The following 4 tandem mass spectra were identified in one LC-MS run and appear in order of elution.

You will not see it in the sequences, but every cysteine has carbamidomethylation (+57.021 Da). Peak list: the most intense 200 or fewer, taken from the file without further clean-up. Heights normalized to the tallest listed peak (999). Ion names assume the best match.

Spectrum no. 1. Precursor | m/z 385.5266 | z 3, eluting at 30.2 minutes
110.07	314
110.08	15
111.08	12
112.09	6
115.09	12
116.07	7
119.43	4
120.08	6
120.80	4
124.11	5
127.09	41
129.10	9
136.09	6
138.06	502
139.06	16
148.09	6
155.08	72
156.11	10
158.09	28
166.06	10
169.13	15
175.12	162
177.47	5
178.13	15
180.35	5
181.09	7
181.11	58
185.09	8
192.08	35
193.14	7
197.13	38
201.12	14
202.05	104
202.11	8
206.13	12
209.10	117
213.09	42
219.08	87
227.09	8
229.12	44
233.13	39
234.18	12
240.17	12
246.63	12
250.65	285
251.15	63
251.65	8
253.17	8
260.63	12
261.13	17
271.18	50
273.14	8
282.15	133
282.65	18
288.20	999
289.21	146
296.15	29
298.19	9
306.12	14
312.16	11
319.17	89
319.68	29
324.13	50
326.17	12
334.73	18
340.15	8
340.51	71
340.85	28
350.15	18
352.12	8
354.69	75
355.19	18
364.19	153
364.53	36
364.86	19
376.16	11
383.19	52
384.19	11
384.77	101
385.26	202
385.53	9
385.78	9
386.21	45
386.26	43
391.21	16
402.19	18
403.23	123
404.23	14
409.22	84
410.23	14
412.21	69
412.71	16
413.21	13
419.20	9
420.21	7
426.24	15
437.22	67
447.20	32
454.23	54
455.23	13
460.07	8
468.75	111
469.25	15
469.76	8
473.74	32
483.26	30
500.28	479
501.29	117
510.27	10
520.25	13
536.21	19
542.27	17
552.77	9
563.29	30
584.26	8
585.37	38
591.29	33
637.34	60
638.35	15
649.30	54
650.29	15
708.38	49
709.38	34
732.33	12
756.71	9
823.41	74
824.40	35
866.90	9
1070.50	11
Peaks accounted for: 288.20 y2; 500.28 y4; 110.07 immonium H; 250.65 y4 2+; 175.12 y1; 364.19 p-CH4SO 3+; 289.21 y2 iso1; 403.23 y3; 501.29 y4 iso1; 209.10 int AH; 468.75 y8 2+; 319.17 y5 2+; 219.08 b2; 354.69 y6 2+; 823.41 y7; 155.08 b2-CH4SO; 412.21 y7 2+; 437.22 int LDAH; 251.15 y4 2+ iso1; 637.34 y5; 181.11 int AH-CO; 454.23 b5-CH4SO; 383.19 b4-CH4SO; 271.18 y2-NH3; 324.13 int DAH; 708.38 y6; 229.12 int LD; 213.09 int PD; 233.13 int M[Oxidation]L-CO; 364.53 p-CH4SO 3+ iso1; 709.38 y6 iso1; 591.29 b6-CH4SO; 447.20 b4; 483.26 y4-NH3; 319.68 y5 2+ iso1; 158.09 y1-NH3; 364.86 p-CH4SO 3+ iso2; 350.15 int HPD; 355.19 y6 2+ iso1; 542.27 y9 2+; 261.13 int M[Oxidation]L; 412.71 y7 2+ iso1; 638.35 y5 iso1; 469.25 y8 2+ iso1; 201.12 int LD-CO; 413.21 y7 2+ iso2; 455.23 b5-CH4SO iso1; 111.08 immonium H iso1; 326.17 int PDI; 510.27 y9-CH4SO 2+; 385.53 p 3+; 251.65 y4 2+ iso2; 185.09 int PD-CO; 112.09 immonium R-NH3
Possible identities:
1. AM[Oxidation]LDAHPDIR, 99%
Formula: C48H79N15O16S
Bonds covered: 9 of 9
Organism: Homo sapiens
Order not fixed by the main ion series: none

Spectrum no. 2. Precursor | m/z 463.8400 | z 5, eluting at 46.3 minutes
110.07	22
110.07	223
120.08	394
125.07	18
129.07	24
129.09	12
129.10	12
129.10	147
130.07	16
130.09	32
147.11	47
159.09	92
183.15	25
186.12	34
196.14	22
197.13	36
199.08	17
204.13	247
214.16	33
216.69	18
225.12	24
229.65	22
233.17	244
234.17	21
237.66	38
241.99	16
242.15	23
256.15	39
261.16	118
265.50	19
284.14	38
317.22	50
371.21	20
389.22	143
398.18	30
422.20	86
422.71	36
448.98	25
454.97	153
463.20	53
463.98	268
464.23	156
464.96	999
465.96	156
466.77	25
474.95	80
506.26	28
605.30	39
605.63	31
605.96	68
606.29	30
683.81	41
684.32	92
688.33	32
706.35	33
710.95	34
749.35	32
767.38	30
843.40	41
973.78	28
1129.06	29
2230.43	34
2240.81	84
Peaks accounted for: 120.08 immonium F; 204.13 y2; 233.17 a2; 110.07 immonium H; 129.10 y1-H2O; 389.22 b3; 261.16 b2; 159.09 immonium W; 422.20 y7 2+; 317.22 y3; 147.11 y1; 843.40 y7; 605.30 y15 3+; 256.15 int PW-CO; 284.14 int PW; 422.71 y7 2+ iso1; 186.12 y2-H2O; 706.35 y6; 214.16 int LQ-CO; 130.09 y1-NH3; 688.33 y6-H2O; 605.63 y15 3+ iso1; 398.18 int PWN; 242.15 int LQ; 234.17 a2 iso1; 371.21 b3-H2O
Possible identities:
1. FLQIPWNHSVLHHEEMIGK, 90%
Formula: C107H159N29O27S
Bonds covered: 8 of 18
Organism: Homo sapiens
Order not fixed by the main ion series: F1-L2, P5-H12, E14-M16

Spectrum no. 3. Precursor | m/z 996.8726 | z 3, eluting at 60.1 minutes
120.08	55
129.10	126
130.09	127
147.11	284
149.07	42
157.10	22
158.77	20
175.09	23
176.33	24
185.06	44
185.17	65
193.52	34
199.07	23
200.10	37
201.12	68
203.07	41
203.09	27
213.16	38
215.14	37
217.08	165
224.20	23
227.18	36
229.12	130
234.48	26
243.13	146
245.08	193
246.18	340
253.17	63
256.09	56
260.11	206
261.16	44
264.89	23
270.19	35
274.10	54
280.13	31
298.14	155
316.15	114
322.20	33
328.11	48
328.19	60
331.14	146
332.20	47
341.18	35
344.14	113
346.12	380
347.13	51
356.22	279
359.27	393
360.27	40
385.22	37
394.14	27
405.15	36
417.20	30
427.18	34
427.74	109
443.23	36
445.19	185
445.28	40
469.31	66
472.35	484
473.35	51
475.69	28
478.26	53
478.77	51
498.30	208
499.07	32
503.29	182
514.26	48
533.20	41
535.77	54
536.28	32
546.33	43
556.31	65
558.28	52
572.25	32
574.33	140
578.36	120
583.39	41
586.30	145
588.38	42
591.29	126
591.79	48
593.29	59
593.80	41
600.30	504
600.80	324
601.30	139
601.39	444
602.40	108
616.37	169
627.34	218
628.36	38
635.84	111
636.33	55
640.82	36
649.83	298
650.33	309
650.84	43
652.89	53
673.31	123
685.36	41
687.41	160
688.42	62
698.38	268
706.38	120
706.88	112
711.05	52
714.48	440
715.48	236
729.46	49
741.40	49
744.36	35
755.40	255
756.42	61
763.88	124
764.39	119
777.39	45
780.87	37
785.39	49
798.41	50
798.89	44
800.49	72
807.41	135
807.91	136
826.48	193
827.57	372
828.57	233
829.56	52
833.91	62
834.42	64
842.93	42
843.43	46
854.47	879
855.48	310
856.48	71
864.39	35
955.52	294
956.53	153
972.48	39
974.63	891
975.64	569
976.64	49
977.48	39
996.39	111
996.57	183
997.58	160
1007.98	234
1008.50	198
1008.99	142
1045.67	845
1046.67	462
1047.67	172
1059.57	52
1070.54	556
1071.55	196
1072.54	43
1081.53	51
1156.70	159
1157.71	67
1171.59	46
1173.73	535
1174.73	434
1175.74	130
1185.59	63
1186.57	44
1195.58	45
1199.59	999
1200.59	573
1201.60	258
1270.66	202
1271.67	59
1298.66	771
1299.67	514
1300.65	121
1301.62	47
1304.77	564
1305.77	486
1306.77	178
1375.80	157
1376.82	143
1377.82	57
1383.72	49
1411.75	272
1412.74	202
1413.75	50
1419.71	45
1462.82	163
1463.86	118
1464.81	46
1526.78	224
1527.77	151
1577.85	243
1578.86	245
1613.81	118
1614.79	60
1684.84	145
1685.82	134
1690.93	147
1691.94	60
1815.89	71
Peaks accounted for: 1199.59 b11; 974.63 y8; 854.47 b8; 1045.67 y9; 1298.66 b12; 1200.59 b11 iso1; 975.64 y8 iso1; 1304.77 y11; 1070.54 b10; 1173.73 y10; 1299.67 b12 iso1; 600.30 b11 2+; 1305.77 y11 iso1; 472.35 y4; 1046.67 y9 iso1; 601.39 y5; 714.48 y6; 1174.73 y10 iso1; 359.27 y3; 346.12 int TDE; 827.57 y7; 246.18 y2; 600.80 b11 2+ iso1; 855.48 b8 iso1; 650.33 b12 2+ iso1; 649.83 b12 2+; 955.52 b9; 147.11 y1; 356.22 int LLE; 1411.75 b13; 698.38 b6; 1201.60 b11 iso2; 755.40 b7; 1578.86 y14 iso1; 1577.85 y14; 715.48 y6 iso1; 1007.98 b19 2+; 828.57 y7 iso1; 1526.78 b14; 627.34 b5; 498.30 b4; 260.11 int MQ; 1270.66 a12; 1071.55 b10 iso1; 826.48 a8; 245.08 int DE; 445.19 int VTDE; 503.29 int FLLE; 1306.77 y11 iso2; 217.08 int TD; 1462.82 y13; 1156.70 y10-NH3; 1375.80 y12; 298.14 int VTD-H2O; 956.53 b9 iso1; 1527.77 b14 iso1; 1690.93 y15; 331.14 int AMQ; 243.13 int LE; 1684.84 b16; 1376.82 y12 iso1; 807.91 b15 2+ iso1; 807.41 b15 2+; 229.12 int LD; 1175.74 y10 iso2; 130.09 y1-NH3; 591.29 b11-H2O 2+; 129.10 y1-H2O; 763.88 b14 2+; 578.36 y10-H2O 2+; 706.38 b13 2+; 764.39 b14 2+ iso1; 1613.81 b15; 316.15 int VTD; 344.14 int DEV; 706.88 b13 2+ iso1; 427.74 b8 2+; 602.40 y5 iso1; 1815.89 b17; 856.48 b8 iso2; 201.12 int VT; 1157.71 y10-NH3 iso1; 469.31 int LLEI; 185.17 int VL-CO; 253.17 b2-NH3; 1185.59 b22-H2O 2+; 833.91 b16-H2O 2+; 1691.94 y15 iso1; 328.19 int VLD; 1271.67 a12 iso1; 1377.82 y12 iso2; 256.09 int DSA-H2O; 120.08 immonium F; 535.77 b10 2+; 274.10 int DSA; 478.26 b9 2+; 652.89 y11 2+; 1059.57 y19-NH3 2+; 347.13 int TDE iso1; 478.77 b9 2+ iso1; 473.35 y4 iso1; 1081.53 b20 2+; 798.41 b15-H2O 2+; 976.64 y8 iso2; 328.11 int TDE-H2O; 591.79 b11-H2O 2+ iso1; 514.26 int RLDE; 332.20 int AFL; 1171.59 a11; 843.43 b16 2+ iso1; 261.16 int FL; 185.06 int DS-H2O; 798.89 b15-NH3 2+; 650.84 b12 2+ iso2; 1072.54 b20-H2O 2+; 842.93 b16 2+; 203.07 int DS; 583.39 y5-H2O; 445.28 int AFLL; 360.27 y3 iso1; 972.48 b18 2+; 213.16 int VL; 215.14 int LE-CO; 200.10 int QA; 385.22 int RLD; 640.82 b12-H2O 2+; 227.18 int LL; 341.18 b6-NH3 2+; 270.19 b2; 536.28 b10 2+ iso1; 203.09 int AM; 199.07 int TD-H2O; 175.09 int AM-CO; 157.10 int GV
Possible identities:
1. IRLDEAGVTDEVLDSAMQAFLLEIIVK, 99%
Formula: C133H222N32O43S
Bonds covered: 24 of 26
Organism: Homo sapiens
Order not fixed by the main ion series: I1-R2, L3-D4

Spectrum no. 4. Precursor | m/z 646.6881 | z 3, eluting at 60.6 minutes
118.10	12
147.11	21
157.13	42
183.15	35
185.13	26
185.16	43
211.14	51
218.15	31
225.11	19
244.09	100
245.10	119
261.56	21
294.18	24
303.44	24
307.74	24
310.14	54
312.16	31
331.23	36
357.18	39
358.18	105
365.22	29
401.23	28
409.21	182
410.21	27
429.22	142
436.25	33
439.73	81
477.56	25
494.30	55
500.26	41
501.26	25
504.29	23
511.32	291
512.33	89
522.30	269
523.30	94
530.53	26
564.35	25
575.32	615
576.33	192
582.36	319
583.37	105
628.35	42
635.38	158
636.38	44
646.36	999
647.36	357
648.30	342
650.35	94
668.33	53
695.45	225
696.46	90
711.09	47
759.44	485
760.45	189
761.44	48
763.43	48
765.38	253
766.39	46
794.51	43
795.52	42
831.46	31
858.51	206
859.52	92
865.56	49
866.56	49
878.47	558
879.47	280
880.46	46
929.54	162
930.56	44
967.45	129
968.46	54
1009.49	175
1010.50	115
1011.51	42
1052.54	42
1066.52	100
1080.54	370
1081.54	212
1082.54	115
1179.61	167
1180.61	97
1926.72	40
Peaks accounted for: 575.32 y5; 878.47 b8; 759.44 y7; 1080.54 b10; 582.36 y6-CH4SO; 511.32 y5-CH4SO; 879.47 b8 iso1; 522.30 b5; 695.45 y7-CH4SO; 1081.54 b10 iso1; 858.51 y8; 576.33 y5 iso1; 760.45 y7 iso1; 409.21 int PPDV; 1009.49 b9; 1179.61 b11; 929.54 y9; 635.38 b6; 429.22 int IAPM[Oxidation]; 245.10 int PM[Oxidation]; 1010.50 b9 iso1; 1082.54 b10 iso2; 358.18 int PM[Oxidation]L; 583.37 y6-CH4SO iso1; 244.09 int QD; 1180.61 b11 iso1; 523.30 b5 iso1; 650.35 int PPDVLQ; 859.52 y8 iso1; 512.33 y5-CH4SO iso1; 494.30 a5; 310.14 int PPD; 668.33 int PDVLQD; 211.14 b2; 866.56 y9-CH4SO iso1; 865.56 y9-CH4SO; 763.43 b7; 880.46 b8 iso2; 636.38 b6 iso1; 794.51 y8-CH4SO; 795.52 y8-CH4SO iso1; 157.13 int IA-CO; 1052.54 a10; 1011.51 b9 iso2; 357.18 int LQD; 331.23 y3; 183.15 a2; 312.16 int PDV; 218.15 y2; 410.21 int PPDV iso1; 185.13 int IA; 504.29 b5-H2O; 147.11 y1
Possible identities:
1. IPPDVLQDMAVIAPM[Oxidation]LAK, 98%
Formula: C87H148N20O25S2
Bonds covered: 12 of 17
Organism: Homo sapiens
Order not fixed by the main ion series: I1-P2, P3-V5, I12-A13, P14-M15

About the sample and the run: The sample analysed here came from Homo sapiens. The digestion used trypsin. For these spectra the fragmentation method was HCD.